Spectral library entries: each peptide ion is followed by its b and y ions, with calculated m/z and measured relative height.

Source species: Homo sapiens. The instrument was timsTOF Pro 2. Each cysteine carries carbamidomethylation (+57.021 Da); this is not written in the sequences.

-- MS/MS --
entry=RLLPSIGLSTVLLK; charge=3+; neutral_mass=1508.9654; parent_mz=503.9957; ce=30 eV
(270.192 | 93) "b2"
(373.281 | 65) "y3"
(383.277 | 100) "b3"
(469.295 | 48) "b9²⁺"
(472.349 | 88) "y4"
(567.361 | 8) "b5"
(573.397 | 56) "y5"
(660.429 | 40) "y6"
(680.445 | 79) "b6"
(737.467 | 54) "b7"
(773.513 | 60) "y7"
(830.535 | 8) "y8"
(943.619 | 81) "y9"

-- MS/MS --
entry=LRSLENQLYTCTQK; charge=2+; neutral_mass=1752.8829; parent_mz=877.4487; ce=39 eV
(536.250 | 100) "y4"
(637.297 | 96) "y5"
(800.361 | 70) "y6"
(841.453 | 22) "b7"
(1117.600 | 79) "b9"
(1155.546 | 88) "y9"
(1378.678 | 47) "b11"

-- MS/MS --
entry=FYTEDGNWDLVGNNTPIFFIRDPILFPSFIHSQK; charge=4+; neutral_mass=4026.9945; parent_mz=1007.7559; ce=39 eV
(412.187 | 14) "b3"
(472.253 | 100) "y8²⁺"
(499.262 | 45) "y4"
(541.229 | 22) "b4"
(545.788 | 39) "y9²⁺"
(612.346 | 54) "y5"
(764.912 | 60) "y13²⁺"
(827.321 | 57) "b7"
(846.447 | 23) "y7"
(943.500 | 51) "y8"
(1128.427 | 36) "b9"
(1151.641 | 64) "y19²⁺"
(1241.511 | 56) "b10"
(1340.579 | 46) "b11"
(1344.719 | 66) "y23²⁺"
(1543.258 | 34) "b26²⁺"

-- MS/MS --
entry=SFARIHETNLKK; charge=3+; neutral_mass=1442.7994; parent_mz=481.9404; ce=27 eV
(275.208 | 56) "y2"
(356.698 | 43) "b6²⁺"
(421.219 | 64) "b7²⁺"
(462.246 | 27) "b4"
(471.743 | 60) "b8²⁺"
(528.765 | 51) "b9²⁺"
(569.838 | 42) "y9²⁺"
(585.307 | 68) "b10²⁺"
(603.382 | 35) "y5"
(605.357 | 100) "y10²⁺"
(649.354 | 38) "b11²⁺"
(678.891 | 39) "y11²⁺"
(712.389 | 27) "b6"
(732.425 | 19) "y6"
(841.432 | 21) "b7"
(869.484 | 44) "y7"
(1169.606 | 50) "b10"

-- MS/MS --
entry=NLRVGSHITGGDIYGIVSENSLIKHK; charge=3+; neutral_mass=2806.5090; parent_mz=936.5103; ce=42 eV
(384.235 | 55) "b3"
(412.267 | 27) "y3"
(518.288 | 37) "b10²⁺"
(525.351 | 30) "y4"
(604.313 | 100) "b12²⁺"
(627.357 | 65) "b6"
(660.855 | 96) "b13²⁺"
(742.386 | 72) "b14²⁺"
(770.897 | 81) "b15²⁺"
(827.439 | 61) "b16²⁺"
(839.510 | 57) "y7"
(876.973 | 58) "b17²⁺"
(877.500 | 50) "b8"
(915.491 | 63) "y17²⁺"
(966.015 | 54) "y18²⁺"
(968.552 | 33) "y8"
(1055.584 | 50) "y9"
(1142.090 | 51) "b22²⁺"
(1154.653 | 22) "y10"
(1198.632 | 57) "b23²⁺"
(1207.618 | 36) "b12"
(1324.758 | 67) "y12"
(1487.822 | 36) "y13"

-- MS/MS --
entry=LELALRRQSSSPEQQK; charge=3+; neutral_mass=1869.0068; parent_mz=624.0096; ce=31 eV
(243.134 | 98) "b2"
(356.218 | 82) "b3"
(403.230 | 67) "y3"
(490.804 | 68) "b8²⁺"
(532.273 | 9) "y4"
(577.836 | 86) "b10²⁺"
(587.794 | 33) "y10²⁺"
(621.352 | 89) "b11²⁺"
(629.325 | 60) "y5"
(696.440 | 57) "b6"
(716.357 | 53) "y6"
(734.399 | 100) "b13²⁺"
(798.429 | 79) "b14²⁺"
(803.389 | 29) "y7"
(814.447 | 60) "y14²⁺"
(862.458 | 91) "b15²⁺"
(890.421 | 42) "y8"

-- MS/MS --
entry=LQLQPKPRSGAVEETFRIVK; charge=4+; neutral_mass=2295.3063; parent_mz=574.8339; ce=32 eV
(242.150 | 40) "b2"
(355.234 | 62) "b3"
(483.293 | 57) "b4"
(511.287 | 39) "y8²⁺"
(662.435 | 38) "y5"
(702.902 | 37) "b13²⁺"
(746.418 | 27) "y13²⁺"
(763.482 | 60) "y6"
(794.944 | 43) "y14²⁺"
(891.481 | 17) "b16²⁺"
(892.525 | 40) "y7"
(907.518 | 100) "y16²⁺"
(961.594 | 30) "b8"
(971.547 | 48) "y17²⁺"
(1021.568 | 36) "y8"
(1026.073 | 27) "b18²⁺"
(1028.089 | 31) "y18²⁺"
(1120.636 | 21) "y9"
(1176.685 | 46) "b11"

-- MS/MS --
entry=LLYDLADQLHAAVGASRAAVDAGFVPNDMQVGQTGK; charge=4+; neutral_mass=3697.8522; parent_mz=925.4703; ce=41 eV
(305.182 | 30) "y3"
(433.241 | 15) "y4"
(490.262 | 22) "y5"
(505.266 | 13) "b4"
(587.780 | 100) "y11²⁺"
(589.330 | 15) "y6"
(618.350 | 30) "b5"
(627.330 | 34) "b11²⁺"
(637.314 | 32) "y12²⁺"
(717.389 | 23) "y7"
(740.893 | 30) "b14²⁺"
(804.414 | 30) "b7"
(848.429 | 34) "y8"
(897.979 | 43) "b17²⁺"
(932.472 | 29) "b8"
(963.456 | 29) "y9"
(969.016 | 26) "b19²⁺"
(1018.550 | 23) "b20²⁺"
(1045.556 | 23) "b9"
(1076.063 | 7) "b21²⁺"
(1077.499 | 19) "y10"
(1111.582 | 37) "b22²⁺"
(1138.558 | 33) "y23²⁺"
(1140.093 | 51) "b23²⁺"
(1174.552 | 38) "y11"
(1213.627 | 40) "b24²⁺"
(1253.652 | 19) "b11"
(1263.161 | 84) "b25²⁺"
(1273.620 | 29) "y12"